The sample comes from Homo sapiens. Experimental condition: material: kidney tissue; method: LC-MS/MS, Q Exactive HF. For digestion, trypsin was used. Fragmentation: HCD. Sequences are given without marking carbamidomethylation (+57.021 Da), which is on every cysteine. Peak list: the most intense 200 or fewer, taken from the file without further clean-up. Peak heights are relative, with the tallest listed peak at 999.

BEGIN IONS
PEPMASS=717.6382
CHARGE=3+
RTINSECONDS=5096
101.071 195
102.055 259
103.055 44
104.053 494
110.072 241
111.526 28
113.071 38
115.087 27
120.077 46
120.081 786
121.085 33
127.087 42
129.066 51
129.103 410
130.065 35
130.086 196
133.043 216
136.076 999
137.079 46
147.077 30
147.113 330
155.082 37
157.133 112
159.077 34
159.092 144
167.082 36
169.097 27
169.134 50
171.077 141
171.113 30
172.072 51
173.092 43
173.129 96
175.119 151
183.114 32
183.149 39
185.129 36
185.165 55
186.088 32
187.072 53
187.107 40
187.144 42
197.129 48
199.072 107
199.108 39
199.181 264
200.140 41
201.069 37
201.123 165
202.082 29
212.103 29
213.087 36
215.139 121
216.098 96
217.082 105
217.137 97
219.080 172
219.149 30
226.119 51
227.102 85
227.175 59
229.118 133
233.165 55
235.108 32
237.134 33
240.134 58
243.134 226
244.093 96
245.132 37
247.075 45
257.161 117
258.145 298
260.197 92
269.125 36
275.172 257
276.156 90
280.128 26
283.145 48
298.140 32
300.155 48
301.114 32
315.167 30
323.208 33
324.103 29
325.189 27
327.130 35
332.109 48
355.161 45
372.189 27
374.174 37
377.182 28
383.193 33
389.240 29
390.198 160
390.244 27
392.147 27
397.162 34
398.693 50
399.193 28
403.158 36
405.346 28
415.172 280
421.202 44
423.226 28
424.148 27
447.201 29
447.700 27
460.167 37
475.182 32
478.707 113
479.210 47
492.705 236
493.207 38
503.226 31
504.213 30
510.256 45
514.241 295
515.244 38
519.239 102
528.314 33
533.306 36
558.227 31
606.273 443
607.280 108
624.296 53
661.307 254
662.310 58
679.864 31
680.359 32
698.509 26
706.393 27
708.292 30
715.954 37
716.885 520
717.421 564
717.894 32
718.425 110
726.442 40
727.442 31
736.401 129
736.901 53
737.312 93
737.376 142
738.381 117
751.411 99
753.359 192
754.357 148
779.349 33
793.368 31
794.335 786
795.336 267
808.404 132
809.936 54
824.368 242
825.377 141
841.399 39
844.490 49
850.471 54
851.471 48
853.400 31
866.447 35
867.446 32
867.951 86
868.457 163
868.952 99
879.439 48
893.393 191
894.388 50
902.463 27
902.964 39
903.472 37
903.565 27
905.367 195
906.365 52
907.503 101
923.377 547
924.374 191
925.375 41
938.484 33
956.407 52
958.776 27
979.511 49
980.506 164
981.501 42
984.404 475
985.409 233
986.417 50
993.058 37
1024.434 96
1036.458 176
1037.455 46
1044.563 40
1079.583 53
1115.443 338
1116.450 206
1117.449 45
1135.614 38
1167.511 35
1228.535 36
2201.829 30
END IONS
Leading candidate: NYHVFYCMLEGMSEDQK
Estimated confidence: 99%
Elemental formula: C93H135N23O30S3
Calculated mass: 2149.8907 Da
Explained intensity: 60%
Bond coverage: 14 of 16
Protein match: Unconventional myosin-VIIa (MYO7A, Q13402)
Neutral mass: 2149.893 Da
Stretches of unproven order: N1-H3
Labelled peaks: 136.076 [Y immonium] | 120.081 [F immonium] | 794.335 [y7] | 923.377 [y8] | 104.053 [M immonium] | 984.404 [b7] | 606.273 [y5] | 129.103 [y1-H2O] | 1115.443 [b8] | 147.113 [y1] | 258.145 [y2-NH3] | 514.241 [b4] | 415.172 [b3] | 795.336 [y7 iso1] | 102.055 [E immonium] | 275.172 [y2] | 661.307 [b5] | 824.368 [b6] | 110.072 [H immonium] | 492.705 [b7++] | 985.409 [b7 iso1] | 243.134 [LE internal] | 133.043 [C(cam) immonium] | 1116.450 [b8 iso1] | 130.086 [y1-NH3] | 101.071 [Q immonium] | 905.367 [y8-H2O] | 924.374 [y8 iso1] | 1036.458 [y9] | 219.080 [MS internal] | 390.198 [y3] | 825.377 [b6 iso1] | 215.139 [LE-CO internal] | 257.161 [y2-H2O] | 607.280 [y5 iso1] | 199.072 [SE-H2O internal] | 217.082 [SE internal] | 519.239 [y4] | 217.137 [ML-CO internal] | 244.093 [DQ internal] | 216.098 [DQ-CO internal] | 737.312 [y6] | 662.310 [b5 iso1] | 187.072 [EG internal] | 906.365 [y8-H2O iso1] | 956.407 [a7] | 986.417 [b7 iso2] | 300.155 [LEG internal] | 332.109 [SED internal] | 1037.455 [y9 iso1] | 137.079 [Y immonium iso1] | 1117.449 [b8 iso2] | 925.375 [y8 iso2] | 493.207 [b7++ iso1] | 515.244 [b4 iso1] | 460.167 [SEDQ internal] | 374.174 [MLE internal] | 245.132 [ML internal] | 201.069 [MS-H2O internal] | 1228.535 [b9] | 1167.511 [y10] | 159.077 [EG-CO internal] | 397.162 [b3-H2O] | 237.134 [HV internal] | 121.085 [F immonium iso1] | 558.227 [b8++] | 324.103 [YC internal] | 372.189 [y3-H2O]
Looks chimeric with: LIKEELQSQVELLNSFEK (3+), giving 227.175 [b2] | 276.156 [y2] | 423.226 [y3] | 510.256 [y4] | 624.296 [y5] | 726.442 [b6] | 850.471 [y7] | 979.511 [y8]